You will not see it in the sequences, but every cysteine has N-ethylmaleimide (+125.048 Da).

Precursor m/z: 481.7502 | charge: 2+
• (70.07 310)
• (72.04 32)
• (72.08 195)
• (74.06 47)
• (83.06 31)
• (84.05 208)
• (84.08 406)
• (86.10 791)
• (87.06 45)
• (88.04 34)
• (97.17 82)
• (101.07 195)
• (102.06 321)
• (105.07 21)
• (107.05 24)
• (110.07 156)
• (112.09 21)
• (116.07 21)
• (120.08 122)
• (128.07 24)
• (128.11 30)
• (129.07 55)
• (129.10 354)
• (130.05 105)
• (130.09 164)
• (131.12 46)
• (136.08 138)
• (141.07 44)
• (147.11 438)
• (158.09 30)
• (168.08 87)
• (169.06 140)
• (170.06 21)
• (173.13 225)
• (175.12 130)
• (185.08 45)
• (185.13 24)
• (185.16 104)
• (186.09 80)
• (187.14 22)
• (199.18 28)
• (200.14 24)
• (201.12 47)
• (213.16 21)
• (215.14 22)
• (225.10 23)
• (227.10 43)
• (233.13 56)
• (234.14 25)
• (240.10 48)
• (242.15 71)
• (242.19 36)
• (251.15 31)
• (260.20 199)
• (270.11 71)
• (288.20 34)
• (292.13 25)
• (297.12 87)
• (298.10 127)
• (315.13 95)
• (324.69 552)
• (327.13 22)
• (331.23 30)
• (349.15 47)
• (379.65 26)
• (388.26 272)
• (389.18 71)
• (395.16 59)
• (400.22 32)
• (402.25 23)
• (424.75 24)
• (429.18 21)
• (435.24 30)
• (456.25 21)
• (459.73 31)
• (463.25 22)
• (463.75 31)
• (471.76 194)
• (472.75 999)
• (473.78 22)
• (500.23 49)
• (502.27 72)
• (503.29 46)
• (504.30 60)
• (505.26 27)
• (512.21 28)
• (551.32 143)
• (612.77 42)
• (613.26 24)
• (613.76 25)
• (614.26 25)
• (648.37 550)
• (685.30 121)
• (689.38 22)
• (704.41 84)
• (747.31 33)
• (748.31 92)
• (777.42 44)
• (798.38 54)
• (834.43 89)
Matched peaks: 147.11 y1 +K, 260.20 y2 +L, 331.23 y3 +A, 388.26 y4 +G, 551.32 y5 +Y, 648.37 y6 +P, 324.69 y6++, 777.42 y7 +E, 834.43 y8 +G, 186.09 b2 +QG, 315.13 b3 +E, 129.10 y1-H2O, 130.09 y1-NH3, 242.19 y2-H2O, 168.08 b2-H2O, 169.06 b2-NH3, 297.12 b3-H2O, 298.10 b3-NH3, 395.16 b4-NH3, 614.26 b6-H2O, 685.30 b7-H2O, 798.38 b8-H2O, 101.07 a1, 158.09 a2, 472.75 precursor-H2O++, 129.07 int(GA), 185.13 int(AL), 227.10 int(EP), 242.15 int(GAL), 292.13 int(YGA), 389.18 int(PYGA), 502.27 int(PYGAL), 70.07 P immonium, 84.05 E-H2O immonium, 84.08 K-NH3 immonium, 86.10 L/I immonium, 102.06 E immonium, 136.08 Y immonium
Sequences that fit: {"QGEPYGALK": "99%"}
Elemental formula: C43H67N11O14 | Monoisotopic mass: 961.4869 Da | Precursor mass error: -1.1 ppm | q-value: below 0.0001 | Protein's organism: Drosophila melanogaster

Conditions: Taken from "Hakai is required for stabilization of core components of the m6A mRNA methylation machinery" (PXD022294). Origin (species): Drosophila melanogaster. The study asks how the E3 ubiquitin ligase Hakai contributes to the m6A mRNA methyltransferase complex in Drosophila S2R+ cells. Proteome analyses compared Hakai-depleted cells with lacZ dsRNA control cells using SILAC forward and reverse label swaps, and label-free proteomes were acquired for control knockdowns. For digestion, trypsin was used. Fragmentation was carried out by HCD, with Q Exactive Plus as the instrument.